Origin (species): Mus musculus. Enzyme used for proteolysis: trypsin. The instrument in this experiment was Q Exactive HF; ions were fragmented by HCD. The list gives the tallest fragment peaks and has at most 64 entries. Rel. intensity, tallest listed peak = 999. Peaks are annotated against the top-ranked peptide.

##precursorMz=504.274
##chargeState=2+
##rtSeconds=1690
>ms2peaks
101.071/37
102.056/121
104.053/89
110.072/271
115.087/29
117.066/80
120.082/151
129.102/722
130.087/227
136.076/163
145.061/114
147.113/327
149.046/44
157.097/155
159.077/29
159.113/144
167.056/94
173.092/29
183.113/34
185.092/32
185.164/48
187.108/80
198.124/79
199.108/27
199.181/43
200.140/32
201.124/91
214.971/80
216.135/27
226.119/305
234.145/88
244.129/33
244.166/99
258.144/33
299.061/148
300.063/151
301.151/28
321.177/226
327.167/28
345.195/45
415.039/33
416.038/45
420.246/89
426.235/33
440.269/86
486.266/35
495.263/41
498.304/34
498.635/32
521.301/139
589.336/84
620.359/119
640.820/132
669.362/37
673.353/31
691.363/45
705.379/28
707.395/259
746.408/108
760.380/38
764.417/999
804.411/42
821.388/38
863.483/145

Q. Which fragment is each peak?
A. {"117.066": "a2", "129.102": "y1-H2O", "130.087": "y1-NH3", "145.061": "b2", "147.113": "y1", "157.097": "int. VG", "159.113": "int. SV-CO", "183.113": "int. VT-H2O", "187.108": "int. SV", "201.124": "int. VT", "216.135": "a3", "226.119": "b3-H2O", "234.145": "y2", "244.129": "b3", "301.151": "b4", "321.177": "y3", "345.195": "y7-H2O^2+", "420.246": "y4", "495.263": "prec-H2O^2+", "620.359": "y6", "669.362": "b8-H2O", "707.395": "y7", "746.408": "y8-H2O", "764.417": "y8", "863.483": "y9"}

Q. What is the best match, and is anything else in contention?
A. GSVGSVTVSSK [99%]

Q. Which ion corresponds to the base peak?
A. The peak at m/z 764.417 comes from y8, that is, the last 8 residues (GSVTVSSK), charge 1+.